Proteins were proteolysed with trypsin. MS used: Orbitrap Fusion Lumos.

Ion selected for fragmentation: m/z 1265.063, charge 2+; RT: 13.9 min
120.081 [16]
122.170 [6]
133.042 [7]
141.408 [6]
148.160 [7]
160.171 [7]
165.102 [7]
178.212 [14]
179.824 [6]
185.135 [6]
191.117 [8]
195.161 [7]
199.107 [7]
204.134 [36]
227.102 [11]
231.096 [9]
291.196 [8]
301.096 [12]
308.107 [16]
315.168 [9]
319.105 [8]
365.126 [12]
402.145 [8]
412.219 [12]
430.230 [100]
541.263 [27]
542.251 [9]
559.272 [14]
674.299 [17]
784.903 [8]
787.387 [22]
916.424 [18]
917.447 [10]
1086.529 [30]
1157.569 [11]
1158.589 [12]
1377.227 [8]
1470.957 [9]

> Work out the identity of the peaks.
204.134: y2+ | 430.230: y4+ | 559.272: y5+ | 674.299: y6+ | 787.387: y7+ | 916.424: y8+ | 1086.529: y10+ | 1157.569: y11+ | 308.107: b2+ | 365.126: b3+ | 315.168: y3-H2O+ | 412.219: y4-H2O+ | 541.263: y5-H2O+ | 199.107: internal EP-CO | 227.102: internal EP | 231.096: internal TE | 301.096: internal C(+57.02)GT-H2O | 319.105: internal C(+57.02)GT | 120.081: F immonium | 133.042: C(cam) immonium

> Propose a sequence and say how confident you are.
FC(+57.02)GTTEFASGQWAGIELDEPEGK (99%)